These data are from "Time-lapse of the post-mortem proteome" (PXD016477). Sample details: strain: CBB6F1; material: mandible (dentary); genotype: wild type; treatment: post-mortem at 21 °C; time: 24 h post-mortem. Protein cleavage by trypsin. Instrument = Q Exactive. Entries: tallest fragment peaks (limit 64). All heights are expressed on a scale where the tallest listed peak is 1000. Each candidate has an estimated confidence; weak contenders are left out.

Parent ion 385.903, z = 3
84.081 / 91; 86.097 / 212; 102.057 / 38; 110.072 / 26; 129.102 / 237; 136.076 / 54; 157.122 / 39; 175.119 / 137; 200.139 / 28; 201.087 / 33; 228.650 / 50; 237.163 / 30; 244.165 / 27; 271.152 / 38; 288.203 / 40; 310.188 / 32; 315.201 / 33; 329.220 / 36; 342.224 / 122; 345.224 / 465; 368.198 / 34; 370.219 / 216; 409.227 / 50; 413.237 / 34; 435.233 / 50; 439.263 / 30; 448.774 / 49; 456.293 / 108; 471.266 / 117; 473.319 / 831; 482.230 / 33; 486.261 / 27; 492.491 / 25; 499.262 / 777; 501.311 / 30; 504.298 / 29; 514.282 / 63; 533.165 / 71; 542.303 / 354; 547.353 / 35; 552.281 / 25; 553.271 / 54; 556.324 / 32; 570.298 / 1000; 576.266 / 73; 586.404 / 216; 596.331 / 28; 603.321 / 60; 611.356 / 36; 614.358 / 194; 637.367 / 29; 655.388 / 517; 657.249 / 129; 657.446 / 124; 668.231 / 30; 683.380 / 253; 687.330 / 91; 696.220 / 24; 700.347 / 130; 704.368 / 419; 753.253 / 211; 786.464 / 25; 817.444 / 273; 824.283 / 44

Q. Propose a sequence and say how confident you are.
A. RNVEAIKGLR
Chance of being right: 99%
Alternatives: none

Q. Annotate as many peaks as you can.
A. K-17 immonium 84.081 | L/I immonium 86.097 | y1 175.119 | EA internal 201.087 | y4-17^2 228.650 | y4^2 237.163 | b2 271.152 | y2 288.203 | y6^2 329.220 | a3 342.224 | y3 345.224 | b3 370.219 | VEAI internal 413.237 | y4-17 456.293 | a4 471.266 | y4 473.319 | b4-17 482.230 | b4 499.262 | a5 542.303 | b5-18 552.281 | b5-17 553.271 | b5 570.298 | y5 586.404 | a6 655.388 | y6 657.446 | b6 683.380

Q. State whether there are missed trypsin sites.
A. Count: 2. Location: after R1 and K7.

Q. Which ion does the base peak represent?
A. The ion at m/z 570.298 is b5, corresponding to the first 5 residues (RNVEA), charge 1+.